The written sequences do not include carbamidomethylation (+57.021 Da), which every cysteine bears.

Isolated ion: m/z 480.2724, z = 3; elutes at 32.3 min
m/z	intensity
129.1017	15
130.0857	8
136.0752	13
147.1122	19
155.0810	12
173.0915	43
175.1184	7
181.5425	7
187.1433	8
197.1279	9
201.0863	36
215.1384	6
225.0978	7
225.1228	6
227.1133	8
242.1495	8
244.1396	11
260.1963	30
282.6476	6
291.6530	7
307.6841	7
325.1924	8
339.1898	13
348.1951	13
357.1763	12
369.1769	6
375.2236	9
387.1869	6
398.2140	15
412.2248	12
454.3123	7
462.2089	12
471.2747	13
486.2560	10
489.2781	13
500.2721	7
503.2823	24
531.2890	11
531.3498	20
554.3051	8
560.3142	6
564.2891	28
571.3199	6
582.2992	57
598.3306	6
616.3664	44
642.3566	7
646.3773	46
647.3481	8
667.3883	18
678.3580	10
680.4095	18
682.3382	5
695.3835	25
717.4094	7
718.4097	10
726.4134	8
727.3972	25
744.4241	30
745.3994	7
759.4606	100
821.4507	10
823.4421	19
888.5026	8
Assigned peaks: 582.2992 [b6], 616.3664 [y5], 260.1963 [y2], 744.4241 [y6], 564.2891 [b6-H2O], 727.3972 [y6-NH3], 695.3835 [b7], 503.2823 [y4], 823.4421 [b8], 147.1122 [y1], 667.3883 [y12-H2O(2+)], 129.1017 [y1-H2O], 398.2140 [b4], 348.1951 [b7(2+)], 339.1898 [b7-H2O(2+)], 155.0810 [internal PG], 357.1763 [internal IQD], 412.2248 [b8(2+)], 244.1396 [b2], 486.2560 [y4-NH3], 678.3580 [b7-NH3], 375.2236 [y3], 726.4134 [y6-H2O], 554.3051 [a6], 130.0857 [y1-NH3], 227.1133 [b2-NH3], 242.1495 [internal LQ], 291.6530 [b6(2+)], 282.6476 [b6-H2O(2+)]
Likeliest peptide: SRPGPSLQIQDLK
Assignment confidence: 0.99
Monoisotopic mass: 1437.7940 Da | Bond coverage: 9 of 12 | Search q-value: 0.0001 | Source protein: Pre-mRNA cleavage complex 2 protein Pcf11 (PCF11, O94913) | Taxon: Homo sapiens | Order not fixed by the main ion series: S1-R2, P3-G4, P5-S6
Another precursor seems to contribute: AELDGTILK (2+, m/z 480.27): 201.0863 [b2], 531.3498 [y5], 646.3773 [y6], 759.4606 [y7], 888.5026 [y8]

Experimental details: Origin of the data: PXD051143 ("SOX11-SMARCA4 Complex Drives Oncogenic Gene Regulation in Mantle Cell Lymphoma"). This one is from Homo sapiens. Sample conditions: strain: JVM2; material: nuclear protein extract; genotype: BioID2-SOX11 fusion; treatment: doxycycline 0.1 ug/mL and biotin 50 uM; time: 24 h; extract: streptavidin pull-down of biotinylated proteins. Protease used: trypsin. Recorded with HCD fragmentation (instrument: Orbitrap Fusion Lumos).